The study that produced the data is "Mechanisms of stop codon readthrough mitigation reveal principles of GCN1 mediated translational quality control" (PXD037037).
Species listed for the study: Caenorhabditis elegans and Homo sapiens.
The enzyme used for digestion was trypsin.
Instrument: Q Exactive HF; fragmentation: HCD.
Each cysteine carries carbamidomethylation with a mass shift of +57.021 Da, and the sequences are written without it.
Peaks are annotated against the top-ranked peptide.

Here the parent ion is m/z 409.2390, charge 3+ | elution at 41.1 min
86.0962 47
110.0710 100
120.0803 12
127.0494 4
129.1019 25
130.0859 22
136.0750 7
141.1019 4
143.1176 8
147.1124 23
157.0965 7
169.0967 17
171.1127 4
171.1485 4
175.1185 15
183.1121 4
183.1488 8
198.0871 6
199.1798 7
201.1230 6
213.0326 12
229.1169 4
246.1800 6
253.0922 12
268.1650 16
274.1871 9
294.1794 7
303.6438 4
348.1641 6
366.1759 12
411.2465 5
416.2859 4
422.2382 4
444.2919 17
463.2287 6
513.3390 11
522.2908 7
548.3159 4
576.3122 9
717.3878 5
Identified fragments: 147.1124 y1 | 246.1800 y2 | 416.2859 y4 | 513.3390 y5 | 253.0922 b2 | 127.0494 b2++ | 366.1759 b3 | 463.2287 b4 | 576.3122 b5 | 129.1019 y1-H2O | 130.0859 y1-NH3 | 348.1641 b3-H2O | 548.3159 a5 | 141.1019 int PA-CO | 143.1176 int AV-CO | 169.0967 int PA | 171.1127 int AV | 201.1230 int DL-CO | 229.1169 int DL | 268.1650 int PAV | 86.0962 immonium L/I | 110.0710 immonium H
Top hit: HDLPLHPAVVK [0.99]
PTMs: none
Error: -2.2 ppm
Intensity explained: 71%
Source protein: Probable ATP-dependent RNA helicase DDX56 (DDX56, Q9NY93)
Organism: Homo sapiens